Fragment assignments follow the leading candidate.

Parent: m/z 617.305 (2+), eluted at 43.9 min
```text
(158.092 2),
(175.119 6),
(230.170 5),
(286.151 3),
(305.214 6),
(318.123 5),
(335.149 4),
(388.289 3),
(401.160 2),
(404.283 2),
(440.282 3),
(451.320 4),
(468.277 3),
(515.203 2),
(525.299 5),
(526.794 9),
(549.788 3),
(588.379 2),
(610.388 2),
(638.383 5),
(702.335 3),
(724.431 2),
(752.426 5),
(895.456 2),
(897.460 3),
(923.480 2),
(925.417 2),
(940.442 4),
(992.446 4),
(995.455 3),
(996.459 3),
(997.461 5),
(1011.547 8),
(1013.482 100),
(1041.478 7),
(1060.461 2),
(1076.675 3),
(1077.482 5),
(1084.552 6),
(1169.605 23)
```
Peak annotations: 158.092 -> y1-NH3 | 175.119 -> y1 | 305.214 -> intact tag | 318.123 -> y2-NH3 | 335.149 -> y2 | 440.282 -> a1 | 468.277 -> b1 | 525.299 -> b2 | 610.388 -> a3 | 638.383 -> b3 | 702.335 -> y6-CH4SO | 724.431 -> a4 | 752.426 -> b4 | 1041.478 -> b6-H2O
Best hit: [TMTpro]-YGLNM[Oxidation]C[Carbamidomethyl]R - near certain, 99%
Elemental formula: C45[13C]7H85N13[15N]2O15S2
Share of listed intensity explained: 22%
Protein match: Small ribosomal subunit protein uS14 (Rps29, P62274)
Protein positions: 34-40
Taxon: Mus musculus
Order taken from the database: none

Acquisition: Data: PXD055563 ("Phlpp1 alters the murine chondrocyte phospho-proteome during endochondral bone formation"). organism=Mus musculus. Sample details: material: chondrocytes; extract: total protein (unenriched); fraction: 04. Protease used: trypsin. The instrument was Orbitrap Fusion Lumos.